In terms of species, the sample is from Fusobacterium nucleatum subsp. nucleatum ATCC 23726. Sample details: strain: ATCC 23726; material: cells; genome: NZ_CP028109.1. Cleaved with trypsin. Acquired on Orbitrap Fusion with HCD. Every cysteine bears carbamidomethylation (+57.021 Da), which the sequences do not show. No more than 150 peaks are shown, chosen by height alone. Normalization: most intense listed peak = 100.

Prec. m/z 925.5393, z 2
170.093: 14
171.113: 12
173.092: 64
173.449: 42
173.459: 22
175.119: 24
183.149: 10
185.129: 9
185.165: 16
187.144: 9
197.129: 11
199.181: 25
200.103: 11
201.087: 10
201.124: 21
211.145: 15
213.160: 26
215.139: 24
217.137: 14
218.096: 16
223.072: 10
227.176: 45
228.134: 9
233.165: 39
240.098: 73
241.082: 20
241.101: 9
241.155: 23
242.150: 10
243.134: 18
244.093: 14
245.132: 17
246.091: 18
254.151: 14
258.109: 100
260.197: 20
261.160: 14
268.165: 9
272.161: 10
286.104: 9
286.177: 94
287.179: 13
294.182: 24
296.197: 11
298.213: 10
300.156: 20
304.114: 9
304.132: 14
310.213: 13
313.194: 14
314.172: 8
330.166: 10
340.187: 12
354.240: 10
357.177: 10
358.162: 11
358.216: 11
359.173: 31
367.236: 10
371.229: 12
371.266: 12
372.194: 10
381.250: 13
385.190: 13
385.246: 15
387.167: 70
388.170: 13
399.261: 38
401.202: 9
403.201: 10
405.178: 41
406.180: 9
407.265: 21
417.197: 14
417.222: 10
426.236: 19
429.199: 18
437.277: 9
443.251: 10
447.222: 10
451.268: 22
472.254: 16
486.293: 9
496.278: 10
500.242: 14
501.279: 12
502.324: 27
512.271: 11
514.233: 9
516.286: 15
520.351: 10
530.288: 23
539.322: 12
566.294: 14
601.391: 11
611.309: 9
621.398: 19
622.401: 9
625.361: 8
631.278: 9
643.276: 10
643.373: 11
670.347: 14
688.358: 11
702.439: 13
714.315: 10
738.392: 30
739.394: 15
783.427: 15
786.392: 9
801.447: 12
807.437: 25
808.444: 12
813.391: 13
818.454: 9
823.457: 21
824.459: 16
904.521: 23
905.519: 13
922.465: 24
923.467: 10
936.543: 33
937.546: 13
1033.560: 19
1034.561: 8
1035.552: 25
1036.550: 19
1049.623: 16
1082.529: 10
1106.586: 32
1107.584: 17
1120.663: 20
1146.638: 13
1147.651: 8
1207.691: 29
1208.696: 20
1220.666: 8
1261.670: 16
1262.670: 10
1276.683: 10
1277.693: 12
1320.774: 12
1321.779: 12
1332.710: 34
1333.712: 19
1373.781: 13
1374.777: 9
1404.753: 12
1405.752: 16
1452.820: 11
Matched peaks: 286.18 [b3], 173.09 [b2], 399.26 [b4], 936.54 [y8], 1207.69 [y11], 294.18 [y2], 823.46 [y7], 407.27 [y3], 1208.70 [y11 iso1], 1120.66 [y10], 621.40 [y5], 1049.62 [y9], 824.46 [y7 iso1], 385.25 [int LSAI], 417.20 [int LSDT], 254.15 [int LSA-H2O], 937.55 [y8 iso1], 287.18 [b3 iso1], 381.25 [b4-H2O], 801.45 [b8], 1321.78 [y12 iso1], 371.27 [a4], 1320.77 [y12], 358.22 [int LLM], 403.20 [int MLSA], 520.35 [y4], 272.16 [int LSA], 298.21 [int ALL], 330.17 [int DTL], 443.25 [int DTLL], 304.11 [int SDT], 268.17 [b3-H2O], 622.40 [y5 iso1], 286.10 [int SDT-H2O]
Possible identities:
1. TALLMLSAILSDTLLFK | secure
Modified residues: none
Formula: C86H148N18O24S
Calculated monoisotopic mass: 1849.0635 Da
Precursor error: +0.3 ppm
Matched intensity: 25%
Species: Fusobacterium nucleatum
Precursor neutral mass: 1849.064 Da
Order not shown by the fragments: T1-A2, S11-D12, F16-K17
Probably mixed in: EQFIADLEAMTVLELK, 2+, precursor 925.48. Ions: 258.11 [b2], 260.20 [y2], 405.18 [b3], 502.32 [y4], 601.39 [y5], 702.44 [y6], 904.52 [y8], 1033.56 [y9], 1146.64 [y10], 1261.67 [y11], 1332.71 [y12]